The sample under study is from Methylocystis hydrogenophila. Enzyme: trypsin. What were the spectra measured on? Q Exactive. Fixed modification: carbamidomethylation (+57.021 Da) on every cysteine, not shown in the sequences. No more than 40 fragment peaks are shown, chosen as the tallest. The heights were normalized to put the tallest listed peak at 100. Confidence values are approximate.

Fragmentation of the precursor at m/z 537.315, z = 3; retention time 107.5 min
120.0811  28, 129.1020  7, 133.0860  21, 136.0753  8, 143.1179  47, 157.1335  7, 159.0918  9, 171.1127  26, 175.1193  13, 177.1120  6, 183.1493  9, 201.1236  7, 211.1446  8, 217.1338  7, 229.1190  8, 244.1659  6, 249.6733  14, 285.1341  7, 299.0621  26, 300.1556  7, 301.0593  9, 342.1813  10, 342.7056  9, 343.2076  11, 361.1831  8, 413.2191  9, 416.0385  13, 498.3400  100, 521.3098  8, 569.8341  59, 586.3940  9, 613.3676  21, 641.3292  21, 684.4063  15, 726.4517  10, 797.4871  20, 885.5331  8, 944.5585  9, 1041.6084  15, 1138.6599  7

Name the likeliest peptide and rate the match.
AVTSLPPFALDPIIR
Conf.: 99%

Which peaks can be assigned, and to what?
498.3400 is y4; 569.8341 is y10(2+); 143.1179 is a2; 120.0811 is imm(F); 171.1127 is b2; 641.3292 is int(PPFALD); 613.3676 is y5; 797.4871 is y7; 1041.6084 is y9; 249.6733 is y4(2+); 175.1193 is y1; 342.1813 is int(PPF); 726.4517 is y6; 944.5585 is y8; 183.1493 is int(LP-CO); 413.2191 is int(PPFA); 521.3098 is y9(2+); 211.1446 is int(LP); 229.1190 is int(LD); 300.1556 is int(ALD); 201.1236 is int(VT); 1138.6599 is y10; 244.1659 is a3

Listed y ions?
y1, y4, y5, y6, y7, y8, y9 and y10.

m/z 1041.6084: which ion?
The peak at m/z 1041.6084 comes from y9, that is, the last 9 residues (PFALDPIIR), charge 1+.